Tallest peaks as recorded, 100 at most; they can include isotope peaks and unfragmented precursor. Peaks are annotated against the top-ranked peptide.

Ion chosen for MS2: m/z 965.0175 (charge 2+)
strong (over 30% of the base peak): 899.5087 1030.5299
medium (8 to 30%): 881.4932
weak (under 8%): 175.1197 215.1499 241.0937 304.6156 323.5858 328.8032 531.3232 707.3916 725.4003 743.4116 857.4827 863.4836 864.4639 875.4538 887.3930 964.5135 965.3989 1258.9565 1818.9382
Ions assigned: 175.1197 is y1, 899.5087 is y9
Likeliest peptide: EQATQEVLMAAAVGKLNR
Match confidence: 0.60

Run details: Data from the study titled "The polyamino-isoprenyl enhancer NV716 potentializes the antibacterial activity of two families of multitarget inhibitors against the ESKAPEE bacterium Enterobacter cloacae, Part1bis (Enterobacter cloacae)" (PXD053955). This one is from Enterobacter cloacae. Sample details: strain: ATCC 23355; material: cell lysate; extract: streptavidin enrichment of click-labelled proteins. For digestion, trypsin was used. Spectrometer: Q Exactive Plus. Note that fragments of known charge are reported as if singly charged.